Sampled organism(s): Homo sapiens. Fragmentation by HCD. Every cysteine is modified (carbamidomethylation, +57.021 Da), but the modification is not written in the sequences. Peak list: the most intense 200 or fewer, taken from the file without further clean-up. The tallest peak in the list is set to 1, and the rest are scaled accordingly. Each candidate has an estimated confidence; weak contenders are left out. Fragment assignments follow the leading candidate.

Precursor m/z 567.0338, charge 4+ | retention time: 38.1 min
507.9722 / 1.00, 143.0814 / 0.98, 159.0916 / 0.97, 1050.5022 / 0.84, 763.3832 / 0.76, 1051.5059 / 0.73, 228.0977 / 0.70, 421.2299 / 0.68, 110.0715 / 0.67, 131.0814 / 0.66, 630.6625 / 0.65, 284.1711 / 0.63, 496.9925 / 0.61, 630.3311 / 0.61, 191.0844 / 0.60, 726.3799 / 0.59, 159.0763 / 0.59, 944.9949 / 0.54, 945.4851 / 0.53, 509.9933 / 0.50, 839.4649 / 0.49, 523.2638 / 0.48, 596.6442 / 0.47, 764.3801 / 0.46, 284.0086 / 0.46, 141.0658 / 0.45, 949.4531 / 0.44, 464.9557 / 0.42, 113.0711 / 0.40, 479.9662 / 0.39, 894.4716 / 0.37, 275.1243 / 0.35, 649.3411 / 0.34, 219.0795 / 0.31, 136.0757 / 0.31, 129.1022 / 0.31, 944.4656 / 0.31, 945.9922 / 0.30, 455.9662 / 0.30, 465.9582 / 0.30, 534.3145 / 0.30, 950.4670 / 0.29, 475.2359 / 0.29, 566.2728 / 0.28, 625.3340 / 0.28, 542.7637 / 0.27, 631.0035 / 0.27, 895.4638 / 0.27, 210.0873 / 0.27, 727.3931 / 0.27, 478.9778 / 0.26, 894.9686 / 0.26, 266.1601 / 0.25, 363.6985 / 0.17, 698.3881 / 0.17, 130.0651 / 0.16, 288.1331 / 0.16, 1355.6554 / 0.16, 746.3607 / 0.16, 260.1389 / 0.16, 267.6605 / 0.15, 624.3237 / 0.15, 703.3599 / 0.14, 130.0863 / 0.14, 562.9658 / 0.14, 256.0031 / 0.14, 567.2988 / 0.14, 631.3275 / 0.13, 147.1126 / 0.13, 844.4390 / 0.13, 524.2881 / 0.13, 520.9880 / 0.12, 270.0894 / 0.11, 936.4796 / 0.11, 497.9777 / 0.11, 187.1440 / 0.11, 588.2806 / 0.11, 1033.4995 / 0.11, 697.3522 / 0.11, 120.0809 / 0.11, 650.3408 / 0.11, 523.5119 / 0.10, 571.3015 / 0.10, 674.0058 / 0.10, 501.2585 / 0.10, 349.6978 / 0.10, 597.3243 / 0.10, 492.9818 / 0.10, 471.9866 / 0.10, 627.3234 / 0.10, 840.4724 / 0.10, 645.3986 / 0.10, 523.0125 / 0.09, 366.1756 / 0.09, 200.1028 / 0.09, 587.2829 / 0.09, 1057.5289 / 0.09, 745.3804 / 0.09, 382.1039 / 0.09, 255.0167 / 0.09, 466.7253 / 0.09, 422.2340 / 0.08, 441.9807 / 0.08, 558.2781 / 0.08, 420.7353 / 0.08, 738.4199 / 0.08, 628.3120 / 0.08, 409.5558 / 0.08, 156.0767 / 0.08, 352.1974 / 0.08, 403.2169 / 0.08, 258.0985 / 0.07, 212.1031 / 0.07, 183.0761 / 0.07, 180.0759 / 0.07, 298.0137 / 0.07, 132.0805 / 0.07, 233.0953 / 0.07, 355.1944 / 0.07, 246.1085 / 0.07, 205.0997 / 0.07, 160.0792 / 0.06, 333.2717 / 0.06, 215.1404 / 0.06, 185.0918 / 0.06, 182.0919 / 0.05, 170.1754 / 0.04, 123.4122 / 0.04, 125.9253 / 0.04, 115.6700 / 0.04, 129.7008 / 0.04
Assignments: y1 (147.1126); y2 (284.1711); y3 (421.2299); y4 (534.3145); y4 2+ (267.6605); y5 (649.3411); y6 (763.3832); y7 (949.4531); y7 2+ (475.2359); y8 (1050.5022); y14 3+ (562.9658); y15 2+ (894.4716); y15 3+ (596.6442); y16 2+ (944.9949); y16 3+ (630.3311); y17 3+ (674.0058); b2 (159.0763); b3 (246.1085); y1-H2O (129.1022); y1-NH3 (130.0863); y2-H2O (266.1601); y3-H2O (403.2169); y6-H2O (745.3804); y6-NH3 (746.3607); y7-NH3 2+ (466.7253); y16-NH3 2+ (936.4796); b2-H2O (141.0658); b3-H2O (228.0977); b11-H2O 2+ (542.7637); a2 (131.0814); int. IT-CO (187.1440); int. SM-CO (191.0844); int. MT-CO (205.0997); int. PN (212.1031); int. IT (215.1404); int. SM (219.0795); int. MT (233.0953); int. TW-CO (260.1389); int. HH (275.1243); int. TW (288.1331); int. DIH (366.1756); imm. H (110.0715); imm. W (159.0916); b2 isotope (160.0792); y3 isotope (422.2340); y16 3+ isotope (630.6625); y5 isotope (650.3408); y6 isotope (764.3801); y15 2+ isotope (894.9686); y15 2+ 2nd isotope (895.4638); y8 isotope (1051.5059)
Plausible peptides:
  GTSMTTGRPNVITWNDIHHK: near certain
Matched intensity: 52%
Backbone bonds with an ion: 13 of 19
Protein: Probable E3 ubiquitin-protein ligase DTX3 (DTX3, Q8N9I9)
Location: 295-314
Organism: Homo sapiens
Neutral mass: 2264.106 Da